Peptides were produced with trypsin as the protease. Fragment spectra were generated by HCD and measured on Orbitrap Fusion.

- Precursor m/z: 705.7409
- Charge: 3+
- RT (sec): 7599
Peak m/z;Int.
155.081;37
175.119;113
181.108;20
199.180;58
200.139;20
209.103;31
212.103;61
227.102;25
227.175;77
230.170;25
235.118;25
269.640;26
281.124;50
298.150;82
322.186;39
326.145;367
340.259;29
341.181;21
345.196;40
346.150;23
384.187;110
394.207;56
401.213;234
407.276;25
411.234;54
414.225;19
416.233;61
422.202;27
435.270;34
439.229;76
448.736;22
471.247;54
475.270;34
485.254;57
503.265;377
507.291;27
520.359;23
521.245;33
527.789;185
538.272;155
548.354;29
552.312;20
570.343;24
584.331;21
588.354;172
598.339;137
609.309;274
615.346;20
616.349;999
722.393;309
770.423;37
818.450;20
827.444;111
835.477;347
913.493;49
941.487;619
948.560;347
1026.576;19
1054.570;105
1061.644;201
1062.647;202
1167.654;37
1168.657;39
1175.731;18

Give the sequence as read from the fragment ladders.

From precursor m/z 705.7409 and charge 3+, the neutral mass comes to 2114.201 Da.

y ions read from the C-terminal end; the starting point is water plus a proton (19.018):
y1 175.119: +156.101 = R
y3 401.213: +226.094 = maybe E + P; order not shown
y4 538.272: +137.059 = H
y5 609.309: +71.037 = A
y6 722.393: +113.084 = L/I
y7 835.477: +113.084 = L/I
y8 948.560: +113.083 = L/I
y9 1061.644: +113.084 = L/I
Last y ion to MH+: 1053.56 = an unread stretch

Starting from a proton (1.007), the b series reads from the N-terminus:
b1 345.196: +344.189 = D with the terminal +229.16
b2 416.233: +71.037 = A
b3 503.265: +87.032 = S
b4 616.349: +113.084 = L/I
b6 770.423: +154.074 = maybe G + P; order not shown
b7 827.444: +57.021 = G
b8 941.487: +114.043 = N
b9 1054.570: +113.083 = L/I
b10 1167.654: +113.084 = L/I

That gives (tmt)-DASL[gap 154.074]GNLLLLLAH[gap 226.094]R; these steps do not settle the rest. Read L as L or I.

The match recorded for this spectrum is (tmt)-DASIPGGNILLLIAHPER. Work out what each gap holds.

Gap 154.074 -> PG (154.074)
Gap 226.094 -> PE (226.095)
Whole peptide: calculated 2114.205 Da, measured 2114.201.

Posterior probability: 99%
Peak identities: 175.119 y1 +R, 401.213 y3 +PE, 538.272 y4 +H, 269.640 y4^2, 609.309 y5 +A, 722.393 y6 +I, 835.477 y7 +L, 948.560 y8 +L, 1061.644 y9 +L, 345.196 b1 +(tmt)-D, 416.233 b2 +A, 503.265 b3 +S, 616.349 b4 +I, 770.423 b6 +PG, 827.444 b7 +G, 941.487 b8 +N, 1054.570 b9 +I, 1167.654 b10 +L, 384.187 y3-NH3, 521.245 y4-NH3, 818.450 y7-NH3, 485.254 b3-H2O, 598.339 b4-H2O, 475.270 a3, 588.354 a4, 913.493 a8, 1026.576 a9, 155.081 int(PG), 181.108 int(AH-CO), 199.180 int(IL-CO), 209.103 int(AH), 212.103 int(PGG), 227.102 int(PE), 227.175 int(IL), 235.118 int(HP), 322.186 int(IAH), 326.145 int(PGGN), 340.259 int(ILL), 435.270 int(LIAH), 439.229 int(PGGNI), 552.312 int(PGGNIL), 230.170 tag ion, 1062.647 y9 13C, 1168.657 b10 13C